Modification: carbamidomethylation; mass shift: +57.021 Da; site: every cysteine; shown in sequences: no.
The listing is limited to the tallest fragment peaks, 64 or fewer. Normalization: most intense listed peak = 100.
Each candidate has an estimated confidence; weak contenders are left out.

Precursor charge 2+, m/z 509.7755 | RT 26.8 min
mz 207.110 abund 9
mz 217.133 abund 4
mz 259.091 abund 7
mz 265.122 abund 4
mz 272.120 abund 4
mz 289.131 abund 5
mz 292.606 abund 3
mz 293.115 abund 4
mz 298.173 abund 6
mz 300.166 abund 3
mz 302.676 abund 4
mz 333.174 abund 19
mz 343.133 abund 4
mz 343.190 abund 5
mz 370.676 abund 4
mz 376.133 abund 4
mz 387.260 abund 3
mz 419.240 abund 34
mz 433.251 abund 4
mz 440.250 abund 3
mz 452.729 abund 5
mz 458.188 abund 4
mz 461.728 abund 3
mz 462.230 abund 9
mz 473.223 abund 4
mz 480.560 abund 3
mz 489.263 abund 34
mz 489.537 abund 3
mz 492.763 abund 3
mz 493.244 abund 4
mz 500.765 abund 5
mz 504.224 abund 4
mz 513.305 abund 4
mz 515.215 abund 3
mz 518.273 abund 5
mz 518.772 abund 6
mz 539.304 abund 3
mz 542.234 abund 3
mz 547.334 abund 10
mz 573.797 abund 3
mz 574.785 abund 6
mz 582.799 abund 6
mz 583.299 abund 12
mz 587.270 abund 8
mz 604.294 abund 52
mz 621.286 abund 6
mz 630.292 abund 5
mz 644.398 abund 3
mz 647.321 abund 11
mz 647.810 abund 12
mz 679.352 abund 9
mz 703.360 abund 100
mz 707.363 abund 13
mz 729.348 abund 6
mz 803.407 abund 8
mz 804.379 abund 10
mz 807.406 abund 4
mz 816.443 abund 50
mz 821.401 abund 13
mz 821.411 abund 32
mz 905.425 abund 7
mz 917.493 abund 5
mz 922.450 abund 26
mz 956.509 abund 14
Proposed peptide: TTIVDGVGEK
Match probability: 99%
Modifications: none; Theoretical neutral mass: 1017.5342 Da; Matched intensity: 42%; Backbone bonds with an ion: 6 of 9; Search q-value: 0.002; Protein match: Chaperonin GroEL (groEL, B8H163); Location: 330-339; Precursor neutral mass: 1017.536 Da; Termini: one end was not made by the enzyme
Peak labels:
333.174  y3
489.263  y5
604.294  y6
703.360  y7
816.443  y8
917.493  y9
587.270  y6-NH3
298.173  b3-H2O
500.765  precursor-H2O(2+)

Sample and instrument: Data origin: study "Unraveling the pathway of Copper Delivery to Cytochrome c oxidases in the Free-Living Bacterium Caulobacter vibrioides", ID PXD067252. The sample comes from Caulobacter vibrioides NA1000. Recorded for this sample: strain: NA1000; material: whole cells. The digest was prepared with trypsin. The measurements were made on timsTOF Pro.